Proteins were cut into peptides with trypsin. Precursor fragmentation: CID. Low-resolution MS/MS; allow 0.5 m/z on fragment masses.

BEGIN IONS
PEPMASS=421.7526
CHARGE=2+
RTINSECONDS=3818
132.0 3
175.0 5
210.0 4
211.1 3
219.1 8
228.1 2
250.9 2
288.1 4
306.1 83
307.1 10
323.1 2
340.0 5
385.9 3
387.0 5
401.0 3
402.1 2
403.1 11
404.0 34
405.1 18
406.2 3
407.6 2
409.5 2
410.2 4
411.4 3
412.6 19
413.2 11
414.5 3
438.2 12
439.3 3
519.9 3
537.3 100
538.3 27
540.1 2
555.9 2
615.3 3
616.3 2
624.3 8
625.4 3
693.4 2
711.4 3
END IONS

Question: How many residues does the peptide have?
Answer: It contains 8 residues.

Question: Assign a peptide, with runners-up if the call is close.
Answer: {"LNPLVSSL": "firm"}

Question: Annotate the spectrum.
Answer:
132.0 → y1
210.0 → b2-H2O
219.1 → y2
228.1 → b2
288.1 → y3-H2O
306.1 → y3
410.2 → a4
412.6 → precursor-H2O²⁺
438.2 → b4
439.3 → b4 iso1
537.3 → b5
538.3 → b5 iso1
615.3 → y6
616.3 → y6 iso1
624.3 → b6
625.4 → b6 iso1
693.4 → b7-H2O

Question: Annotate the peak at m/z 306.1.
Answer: Ion: y3. m/z: 306.1. Corresponds to the last 3 residues (SSL), charge 1+.

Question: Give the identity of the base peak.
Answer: m/z 537.3 is identified as b5, representing the first 5 residues (LNPLV), charge 1+.

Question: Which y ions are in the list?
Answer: y1, y2, y3 and y6.